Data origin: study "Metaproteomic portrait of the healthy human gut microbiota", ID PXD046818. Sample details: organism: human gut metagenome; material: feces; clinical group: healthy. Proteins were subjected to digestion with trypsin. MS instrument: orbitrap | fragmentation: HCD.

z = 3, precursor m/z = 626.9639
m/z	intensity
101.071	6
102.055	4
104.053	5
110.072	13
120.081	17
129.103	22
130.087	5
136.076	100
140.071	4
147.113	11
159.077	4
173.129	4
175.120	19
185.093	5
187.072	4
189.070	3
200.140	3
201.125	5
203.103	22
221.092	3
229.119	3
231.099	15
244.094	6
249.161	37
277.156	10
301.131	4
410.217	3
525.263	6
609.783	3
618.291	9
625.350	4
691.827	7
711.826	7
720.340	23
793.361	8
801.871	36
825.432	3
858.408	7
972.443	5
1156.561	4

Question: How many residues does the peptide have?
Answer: A total of 15 residues.

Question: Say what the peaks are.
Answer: 175.120 (y1), 410.217 (y6++), 525.263 (y8++), 618.291 (y10++), 691.827 (y11++), 720.340 (y12++), 801.871 (y13++), 858.408 (y14++), 277.156 (b2), 609.783 (y10-NH3++), 711.826 (y12-NH3++), 793.361 (y13-NH3++), 249.161 (a2), 159.077 (internal GE-CO), 187.072 (internal GE), 203.103 (internal ET-CO), 221.092 (internal YG), 231.099 (internal ET), 102.055 (immonium E), 110.072 (immonium H), 120.081 (immonium F), 136.076 (immonium Y)

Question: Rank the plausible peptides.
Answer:
1. YLYGFGETEHTSYRR (prob. 99%)